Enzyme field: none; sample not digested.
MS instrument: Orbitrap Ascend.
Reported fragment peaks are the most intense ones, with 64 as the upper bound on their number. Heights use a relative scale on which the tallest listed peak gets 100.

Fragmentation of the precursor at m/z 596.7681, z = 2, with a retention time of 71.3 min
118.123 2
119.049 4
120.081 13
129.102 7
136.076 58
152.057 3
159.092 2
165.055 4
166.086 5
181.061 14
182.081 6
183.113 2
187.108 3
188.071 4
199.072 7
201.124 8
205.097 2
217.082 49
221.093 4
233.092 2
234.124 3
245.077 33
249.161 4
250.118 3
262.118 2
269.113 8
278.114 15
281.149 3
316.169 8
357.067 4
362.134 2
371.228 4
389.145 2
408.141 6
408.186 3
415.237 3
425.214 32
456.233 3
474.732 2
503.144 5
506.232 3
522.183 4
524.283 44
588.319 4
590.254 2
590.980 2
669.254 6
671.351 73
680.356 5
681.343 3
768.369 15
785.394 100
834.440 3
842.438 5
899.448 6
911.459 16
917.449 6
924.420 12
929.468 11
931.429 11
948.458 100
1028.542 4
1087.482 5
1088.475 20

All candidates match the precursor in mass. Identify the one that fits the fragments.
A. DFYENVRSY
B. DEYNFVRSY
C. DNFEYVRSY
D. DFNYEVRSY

B, DEYNFVRSY. b and y ions with a match: 7 for A, 14 for B, 7 for C and 7 for D.

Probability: 0.99
Explained peaks:
785.394	y6
948.458	y7
671.351	y5
136.076	imm(Y)
217.082	a2
524.283	y4
245.077	b2
425.214	y3
278.114	internal-YN
768.369	y6-NH3
120.081	imm(F)
924.420	b7
931.429	y7-NH3
269.113	y2
669.254	b5
182.081	y1
408.141	b3
522.183	b4
234.124	internal-NF-CO
250.118	internal-YN-CO
506.232	b8 2+
408.186	y3-NH3
262.118	internal-NF
474.732	y7 2+